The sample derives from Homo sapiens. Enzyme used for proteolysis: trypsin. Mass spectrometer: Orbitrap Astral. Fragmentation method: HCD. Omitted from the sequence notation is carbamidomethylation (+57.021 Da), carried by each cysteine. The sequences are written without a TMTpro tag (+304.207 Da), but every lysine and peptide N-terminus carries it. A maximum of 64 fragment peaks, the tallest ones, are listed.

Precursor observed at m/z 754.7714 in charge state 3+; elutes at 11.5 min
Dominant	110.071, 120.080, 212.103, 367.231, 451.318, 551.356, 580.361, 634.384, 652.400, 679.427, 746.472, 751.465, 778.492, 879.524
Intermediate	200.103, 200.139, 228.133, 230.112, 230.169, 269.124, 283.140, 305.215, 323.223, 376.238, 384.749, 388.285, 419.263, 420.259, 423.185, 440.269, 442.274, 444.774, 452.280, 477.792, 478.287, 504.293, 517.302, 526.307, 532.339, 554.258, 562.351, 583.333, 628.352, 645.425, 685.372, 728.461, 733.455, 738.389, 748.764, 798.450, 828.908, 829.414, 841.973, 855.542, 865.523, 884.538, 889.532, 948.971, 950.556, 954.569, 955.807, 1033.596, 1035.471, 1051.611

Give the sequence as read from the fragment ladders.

The precursor is at m/z 754.7714, its charge is 3+, and its neutral mass is 2261.292 Da.

y series read C-terminus first; origin at water plus a proton (19.018):
y1 451.318: +432.300 = K(+304.21)
y2 580.361: +129.043 = E
y3 679.427: +99.066 = V
y4 778.492: +99.065 = V
What remains between the final y ion and the whole peptide (MH+)? 1483.81 = a gap, not read here

b series, N-terminal residue first, counted from a proton (1.007):
b1 452.280: +451.273 = F with the terminal +304.21
b2 551.356: +99.076 = V
b3 652.400: +101.044 = T
b4 751.465: +99.065 = V
b5 879.524: +128.059 = Q
b6 950.556: +71.032 = A
b7 1051.611: +101.055 = T

The complement of y 778.492 lies 433.20 from b 1051.611: a gap, not read here

These singly charged ions give only part of the sequence: FVTVQAT(433.20 Da)VVEK.

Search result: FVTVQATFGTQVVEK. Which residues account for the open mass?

FGTQ accounts for the 433.20 gap (calc. 433.196).
Total: 2261.292 Da calculated, 2261.292 Da from the precursor.

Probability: 99%
Ions assigned:
120.080  imm(F)
200.103  QA internal
200.139  VQ-CO internal
212.103  TQ-H2O internal
228.133  VQ internal
230.112  TQ internal
305.215  cleaved tag
444.774  y5-H2O(2+)
451.318  y1
452.280  b1
551.356  b2
562.351  y2-H2O
580.361  y2
634.384  b3-H2O
652.400  b3
679.427  y3
733.455  b4-H2O
748.764  prec-H2O(3+)
751.465  b4
778.492  y4
879.524  b5
889.532  y5-NH3
950.556  b6
1033.596  b7-H2O
1051.611  b7